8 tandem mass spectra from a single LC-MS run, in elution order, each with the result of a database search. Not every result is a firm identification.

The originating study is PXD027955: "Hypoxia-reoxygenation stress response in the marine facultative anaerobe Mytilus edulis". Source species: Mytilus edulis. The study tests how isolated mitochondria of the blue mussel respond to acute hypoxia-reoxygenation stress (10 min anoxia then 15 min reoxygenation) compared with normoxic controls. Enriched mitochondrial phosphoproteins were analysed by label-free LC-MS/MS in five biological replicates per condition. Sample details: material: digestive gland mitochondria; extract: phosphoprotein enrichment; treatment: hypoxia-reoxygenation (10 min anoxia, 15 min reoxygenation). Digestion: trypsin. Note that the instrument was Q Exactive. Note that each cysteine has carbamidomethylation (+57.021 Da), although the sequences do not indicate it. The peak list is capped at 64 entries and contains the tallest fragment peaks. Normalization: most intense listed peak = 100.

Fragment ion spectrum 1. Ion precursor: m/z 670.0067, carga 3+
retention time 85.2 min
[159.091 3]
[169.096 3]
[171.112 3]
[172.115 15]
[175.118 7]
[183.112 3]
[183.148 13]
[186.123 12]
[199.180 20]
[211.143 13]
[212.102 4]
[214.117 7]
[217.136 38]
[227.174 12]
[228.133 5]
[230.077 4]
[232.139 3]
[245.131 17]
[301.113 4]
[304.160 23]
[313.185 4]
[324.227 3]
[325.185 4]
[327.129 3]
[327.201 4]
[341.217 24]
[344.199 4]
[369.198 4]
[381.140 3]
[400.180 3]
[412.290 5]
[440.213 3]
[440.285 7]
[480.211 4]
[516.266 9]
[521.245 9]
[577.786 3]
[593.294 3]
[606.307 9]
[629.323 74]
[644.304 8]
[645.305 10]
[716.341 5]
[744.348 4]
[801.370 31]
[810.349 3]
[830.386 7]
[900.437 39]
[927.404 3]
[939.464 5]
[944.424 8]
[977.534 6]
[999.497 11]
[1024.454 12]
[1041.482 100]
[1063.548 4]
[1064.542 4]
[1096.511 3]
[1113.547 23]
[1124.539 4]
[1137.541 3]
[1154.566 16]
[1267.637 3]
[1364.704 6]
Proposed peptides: none found
A peptide near this m/z would explain some peaks: IINVVGDPIDER/2 at m/z 670.36, with 175.118 is y1 | 227.174 is b2 | 304.160 is y2 | 341.217 is b3 | 440.285 is b4 | 629.323 is y5 | 744.348 is y6 | 801.370 is y7 | 900.437 is y8 | 1113.547 is y10

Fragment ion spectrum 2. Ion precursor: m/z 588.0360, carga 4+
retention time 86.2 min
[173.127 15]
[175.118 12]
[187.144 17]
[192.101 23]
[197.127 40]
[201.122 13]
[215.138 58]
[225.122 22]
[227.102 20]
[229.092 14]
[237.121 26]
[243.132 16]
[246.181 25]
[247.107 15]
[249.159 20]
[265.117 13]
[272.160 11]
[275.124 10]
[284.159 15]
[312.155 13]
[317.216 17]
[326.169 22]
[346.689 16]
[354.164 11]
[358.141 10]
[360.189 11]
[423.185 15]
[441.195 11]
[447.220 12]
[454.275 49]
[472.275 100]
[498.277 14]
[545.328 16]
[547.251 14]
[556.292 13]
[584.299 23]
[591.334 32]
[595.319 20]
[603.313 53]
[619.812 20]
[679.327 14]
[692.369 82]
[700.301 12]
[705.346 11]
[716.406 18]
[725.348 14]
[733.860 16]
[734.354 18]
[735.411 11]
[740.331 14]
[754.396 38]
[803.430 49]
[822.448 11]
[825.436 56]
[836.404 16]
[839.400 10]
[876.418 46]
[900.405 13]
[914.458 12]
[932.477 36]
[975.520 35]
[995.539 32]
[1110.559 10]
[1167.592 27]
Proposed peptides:
* YTLSVDGFGGNAGDGLAYHHGLK 99%
What each peak is:
[173.127 15] ?
[175.118 12] ?
[187.144 17] ?
[192.101 23] ?
[197.127 40] ?
[201.122 13] ?
[215.138 58] ?
[225.122 22] ?
[227.102 20] ?
[229.092 14] internal GGN
[237.121 26] a2
[243.132 16] ?
[246.181 25] ?
[247.107 15] b2-18
[249.159 20] ?
[265.117 13] b2
[272.160 11] ?
[275.124 10] ?
[284.159 15] ?
[312.155 13] ?
[317.216 17] y3
[326.169 22] ?
[346.689 16] ?
[354.164 11] ?
[358.141 10] ?
[360.189 11] b3-18
[423.185 15] ?
[441.195 11] ?
[447.220 12] b4-18
[454.275 49] y4
[472.275 100] ?
[498.277 14] y9(2+)
[545.328 16] ?
[547.251 14] ?
[556.292 13] ?
[584.299 23] y11(2+)
[591.334 32] y5
[595.319 20] ?
[603.313 53] ?
[619.812 20] y12(2+)
[679.327 14] b6
[692.369 82] ?
[700.301 12] ?
[705.346 11] y14(2+)
[716.406 18] ?
[725.348 14] y15-17(2+)
[733.860 16] y15(2+)
[734.354 18] ?
[735.411 11] ?
[740.331 14] ?
[754.396 38] y6
[803.430 49] ?
[822.448 11] ?
[825.436 56] y7
[836.404 16] ?
[839.400 10] ?
[876.418 46] ?
[900.405 13] ?
[914.458 12] ?
[932.477 36] ?
[975.520 35] ?
[995.539 32] y9
[1110.559 10] y10
[1167.592 27] y11
Likely interfering peptide: TNLAM[+15.9949]LQPSVPGYTVR/3 at m/z 588.31, with 175.118 is y1 | 547.251 is b5 | 595.319 is y5 | 692.369 is y6 | 975.520 is y9

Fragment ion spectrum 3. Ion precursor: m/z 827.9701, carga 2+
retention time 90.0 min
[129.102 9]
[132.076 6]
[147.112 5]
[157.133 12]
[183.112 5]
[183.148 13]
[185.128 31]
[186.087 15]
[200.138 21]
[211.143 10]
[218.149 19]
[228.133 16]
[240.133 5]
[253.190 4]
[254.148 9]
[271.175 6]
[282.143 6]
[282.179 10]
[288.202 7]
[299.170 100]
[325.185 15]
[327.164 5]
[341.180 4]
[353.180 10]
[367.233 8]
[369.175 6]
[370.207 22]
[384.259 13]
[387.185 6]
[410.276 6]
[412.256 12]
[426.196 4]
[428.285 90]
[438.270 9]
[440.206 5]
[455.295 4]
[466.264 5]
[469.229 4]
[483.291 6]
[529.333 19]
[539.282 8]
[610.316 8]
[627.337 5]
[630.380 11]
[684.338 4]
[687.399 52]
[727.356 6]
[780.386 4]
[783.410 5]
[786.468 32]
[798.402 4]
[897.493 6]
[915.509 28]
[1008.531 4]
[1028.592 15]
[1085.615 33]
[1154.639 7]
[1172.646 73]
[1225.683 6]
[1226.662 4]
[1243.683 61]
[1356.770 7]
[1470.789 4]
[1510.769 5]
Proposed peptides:
* IANLASGLEVGTTPIAK 99%
What each peak is:
[129.102 9] y1-18
[132.076 6] ?
[147.112 5] y1
[157.133 12] a2
[183.112 5] ?
[183.148 13] internal PI-28
[185.128 31] b2
[186.087 15] internal AN
[200.138 21] y2-18
[211.143 10] internal PI
[218.149 19] y2
[228.133 16] internal NL
[240.133 5] ?
[253.190 4] ?
[254.148 9] ?
[271.175 6] a3
[282.143 6] b3-17
[282.179 10] internal PIA
[288.202 7] ?
[299.170 100] b3
[325.185 15] ?
[327.164 5] ?
[341.180 4] ?
[353.180 10] ?
[367.233 8] ?
[369.175 6] ?
[370.207 22] internal ANLA
[384.259 13] a4
[387.185 6] internal SGLE
[410.276 6] y4-18
[412.256 12] b4
[426.196 4] ?
[428.285 90] y4
[438.270 9] ?
[440.206 5] ?
[455.295 4] a5
[466.264 5] b5-17
[469.229 4] ?
[483.291 6] b5
[529.333 19] y5
[539.282 8] ?
[610.316 8] b7-17
[627.337 5] b7
[630.380 11] y6
[684.338 4] ?
[687.399 52] y7
[727.356 6] ?
[780.386 4] ?
[783.410 5] ?
[786.468 32] y8
[798.402 4] ?
[897.493 6] y9-18
[915.509 28] y9
[1008.531 4] b11-17
[1028.592 15] y10
[1085.615 33] y11
[1154.639 7] y12-18
[1172.646 73] y12
[1225.683 6] y13-18
[1226.662 4] y13-17
[1243.683 61] y13
[1356.770 7] y14
[1470.789 4] ?
[1510.769 5] ?

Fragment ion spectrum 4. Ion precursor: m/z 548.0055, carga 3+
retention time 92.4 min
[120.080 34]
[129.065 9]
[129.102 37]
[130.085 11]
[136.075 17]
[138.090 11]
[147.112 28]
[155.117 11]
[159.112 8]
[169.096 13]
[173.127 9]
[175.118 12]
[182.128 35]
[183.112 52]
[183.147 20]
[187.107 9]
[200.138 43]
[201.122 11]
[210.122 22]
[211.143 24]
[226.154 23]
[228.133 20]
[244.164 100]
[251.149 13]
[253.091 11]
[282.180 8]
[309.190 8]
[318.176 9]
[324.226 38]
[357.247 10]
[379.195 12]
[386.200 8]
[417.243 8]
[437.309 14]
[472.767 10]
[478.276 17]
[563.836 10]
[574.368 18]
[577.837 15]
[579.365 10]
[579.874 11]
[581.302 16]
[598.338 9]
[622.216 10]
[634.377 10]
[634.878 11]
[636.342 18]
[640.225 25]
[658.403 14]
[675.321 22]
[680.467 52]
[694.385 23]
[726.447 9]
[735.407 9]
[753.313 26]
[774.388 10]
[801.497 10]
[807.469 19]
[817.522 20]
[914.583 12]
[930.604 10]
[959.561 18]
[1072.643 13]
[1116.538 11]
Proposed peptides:
* QVVSAGGLLHPILLPK 99%
What each peak is:
[120.080 34] ?
[129.065 9] ?
[129.102 37] y1-18
[130.085 11] y1-17
[136.075 17] ?
[138.090 11] ?
[147.112 28] y1
[155.117 11] ?
[159.112 8] ?
[169.096 13] ?
[173.127 9] ?
[175.118 12] ?
[182.128 35] ?
[183.112 52] ?
[183.147 20] ?
[187.107 9] ?
[200.138 43] a2
[201.122 11] ?
[210.122 22] b2-18
[211.143 24] ?
[226.154 23] y2-18
[228.133 20] b2
[244.164 100] y2
[251.149 13] ?
[253.091 11] ?
[282.180 8] ?
[309.190 8] b3-18
[318.176 9] ?
[324.226 38] internal PIL
[357.247 10] y3
[379.195 12] ?
[386.200 8] ?
[417.243 8] ?
[437.309 14] internal PILL
[472.767 10] b10-18(2+)
[478.276 17] ?
[563.836 10] ?
[574.368 18] ?
[577.837 15] b12-18(2+)
[579.365 10] y11(2+)
[579.874 11] ?
[581.302 16] b7-18
[598.338 9] ?
[622.216 10] ?
[634.377 10] b13-18(2+)
[634.878 11] b13-18(2+) 13C
[636.342 18] ?
[640.225 25] ?
[658.403 14] y13(2+)
[675.321 22] ?
[680.467 52] y6
[694.385 23] b8-18
[726.447 9] ?
[735.407 9] ?
[753.313 26] ?
[774.388 10] ?
[801.497 10] ?
[807.469 19] b9-18
[817.522 20] y7
[914.583 12] ?
[930.604 10] y8
[959.561 18] ?
[1072.643 13] ?
[1116.538 11] ?

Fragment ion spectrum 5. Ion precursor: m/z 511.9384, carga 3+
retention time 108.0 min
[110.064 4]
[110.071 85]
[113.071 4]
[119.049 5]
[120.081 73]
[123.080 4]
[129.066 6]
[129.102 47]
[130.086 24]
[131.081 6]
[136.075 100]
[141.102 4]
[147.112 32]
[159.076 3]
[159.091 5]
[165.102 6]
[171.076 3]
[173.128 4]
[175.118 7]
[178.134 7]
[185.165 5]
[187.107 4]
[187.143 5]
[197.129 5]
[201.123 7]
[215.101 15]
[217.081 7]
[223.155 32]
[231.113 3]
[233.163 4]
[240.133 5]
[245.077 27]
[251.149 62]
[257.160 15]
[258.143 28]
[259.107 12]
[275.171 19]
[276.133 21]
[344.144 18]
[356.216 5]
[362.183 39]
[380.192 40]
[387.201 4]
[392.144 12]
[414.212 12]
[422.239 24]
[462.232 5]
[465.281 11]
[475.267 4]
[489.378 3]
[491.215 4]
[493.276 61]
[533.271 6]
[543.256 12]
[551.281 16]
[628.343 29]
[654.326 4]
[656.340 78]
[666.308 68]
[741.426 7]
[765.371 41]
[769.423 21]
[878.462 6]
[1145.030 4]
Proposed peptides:
* HLELYLVDEFQK 99%
What each peak is:
[110.064 4] ?
[110.071 85] imm H
[113.071 4] ?
[119.049 5] ?
[120.081 73] imm F
[123.080 4] ?
[129.066 6] ?
[129.102 47] y1-18
[130.086 24] y1-17
[131.081 6] ?
[136.075 100] imm Y
[141.102 4] ?
[147.112 32] y1
[159.076 3] ?
[159.091 5] ?
[165.102 6] ?
[171.076 3] ?
[173.128 4] ?
[175.118 7] ?
[178.134 7] ?
[185.165 5] ?
[187.107 4] internal VD-28
[187.143 5] ?
[197.129 5] ?
[201.123 7] ?
[215.101 15] internal VD
[217.081 7] internal DE-28
[223.155 32] a2
[231.113 3] ?
[233.163 4] ?
[240.133 5] ?
[245.077 27] internal DE
[251.149 62] b2
[257.160 15] y2-18
[258.143 28] y2-17
[259.107 12] ?
[275.171 19] y2
[276.133 21] internal FQ
[344.144 18] internal VDE
[356.216 5] internal LEL
[362.183 39] b3-18
[380.192 40] b3
[387.201 4] ?
[392.144 12] internal DEF
[414.212 12] ?
[422.239 24] y3
[462.232 5] ?
[465.281 11] a4
[475.267 4] b4-18
[489.378 3] ?
[491.215 4] internal VDEF
[493.276 61] b4
[533.271 6] y4-18
[543.256 12] ?
[551.281 16] y4
[628.343 29] a5
[654.326 4] ?
[656.340 78] b5
[666.308 68] y5
[741.426 7] a6
[765.371 41] y6
[769.423 21] b6
[878.462 6] y7
[1145.030 4] ?

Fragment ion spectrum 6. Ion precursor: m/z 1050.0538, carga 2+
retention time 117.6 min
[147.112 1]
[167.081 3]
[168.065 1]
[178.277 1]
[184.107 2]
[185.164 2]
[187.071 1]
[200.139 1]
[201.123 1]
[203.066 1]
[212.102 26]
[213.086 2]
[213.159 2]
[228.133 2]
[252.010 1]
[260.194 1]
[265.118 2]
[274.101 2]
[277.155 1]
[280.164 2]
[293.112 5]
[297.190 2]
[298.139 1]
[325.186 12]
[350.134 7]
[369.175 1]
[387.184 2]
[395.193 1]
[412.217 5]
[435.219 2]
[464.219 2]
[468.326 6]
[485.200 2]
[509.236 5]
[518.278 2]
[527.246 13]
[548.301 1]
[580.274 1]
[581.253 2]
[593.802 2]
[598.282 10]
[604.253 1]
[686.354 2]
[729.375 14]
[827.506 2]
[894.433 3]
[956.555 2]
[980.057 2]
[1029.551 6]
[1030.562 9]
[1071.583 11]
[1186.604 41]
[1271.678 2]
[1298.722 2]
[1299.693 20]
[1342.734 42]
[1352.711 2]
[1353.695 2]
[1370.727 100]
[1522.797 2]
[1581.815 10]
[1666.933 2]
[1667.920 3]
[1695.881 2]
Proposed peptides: unknown

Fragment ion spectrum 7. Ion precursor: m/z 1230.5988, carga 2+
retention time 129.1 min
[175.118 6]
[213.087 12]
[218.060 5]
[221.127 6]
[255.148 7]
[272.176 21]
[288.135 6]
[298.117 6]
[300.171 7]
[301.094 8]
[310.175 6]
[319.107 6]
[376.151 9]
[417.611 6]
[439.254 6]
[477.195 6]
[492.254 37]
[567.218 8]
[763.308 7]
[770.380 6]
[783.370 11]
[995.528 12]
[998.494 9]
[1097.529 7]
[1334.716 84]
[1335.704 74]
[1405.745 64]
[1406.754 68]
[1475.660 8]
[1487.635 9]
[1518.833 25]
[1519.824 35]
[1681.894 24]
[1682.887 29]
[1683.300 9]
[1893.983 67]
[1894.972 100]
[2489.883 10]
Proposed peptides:
* TFCGTPDYIAPEIVLYQPYGR 90%
What each peak is:
[175.118 6] y1
[213.087 12] internal PD
[218.060 5] internal CG
[221.127 6] a2
[255.148 7] ?
[272.176 21] ?
[288.135 6] ?
[298.117 6] ?
[300.171 7] ?
[301.094 8] internal CGT-18
[310.175 6] ?
[319.107 6] internal CGT
[376.151 9] internal PDY
[417.611 6] ?
[439.254 6] internal PEIV
[477.195 6] internal TPDY
[492.254 37] y4
[567.218 8] b5
[763.308 7] ?
[770.380 6] ?
[783.370 11] y6
[995.528 12] y8
[998.494 9] ?
[1097.529 7] y19-18(2+)
[1334.716 84] y11
[1335.704 74] ?
[1405.745 64] y12
[1406.754 68] y12 13C
[1475.660 8] ?
[1487.635 9] ?
[1518.833 25] y13
[1519.824 35] y13 13C
[1681.894 24] y14
[1682.887 29] y14 13C
[1683.300 9] ?
[1893.983 67] y16
[1894.972 100] y16 13C
[2489.883 10] ?

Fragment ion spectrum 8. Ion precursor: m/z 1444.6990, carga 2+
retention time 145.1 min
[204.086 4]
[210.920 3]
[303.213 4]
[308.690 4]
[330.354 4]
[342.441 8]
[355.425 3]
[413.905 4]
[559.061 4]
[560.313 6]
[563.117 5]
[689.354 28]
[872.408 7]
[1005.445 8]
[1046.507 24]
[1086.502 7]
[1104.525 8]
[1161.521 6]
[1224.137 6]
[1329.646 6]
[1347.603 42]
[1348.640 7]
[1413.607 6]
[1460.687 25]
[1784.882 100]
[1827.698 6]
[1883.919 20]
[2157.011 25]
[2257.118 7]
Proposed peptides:
* FLEDQVGTDVPQVIWDELDEQEKR 90%
What each peak is:
[204.086 4] ?
[210.920 3] ?
[303.213 4] y2
[308.690 4] ?
[330.354 4] ?
[342.441 8] ?
[355.425 3] ?
[413.905 4] ?
[559.061 4] ?
[560.313 6] y4
[563.117 5] ?
[689.354 28] y5
[872.408 7] b8-18
[1005.445 8] b9
[1046.507 24] y8
[1086.502 7] b10-18
[1104.525 8] b10
[1161.521 6] y9
[1224.137 6] ?
[1329.646 6] b12
[1347.603 42] y10
[1348.640 7] b23-18(2+)
[1413.607 6] ?
[1460.687 25] y11
[1784.882 100] y14
[1827.698 6] ?
[1883.919 20] y15
[2157.011 25] y18
[2257.118 7] ?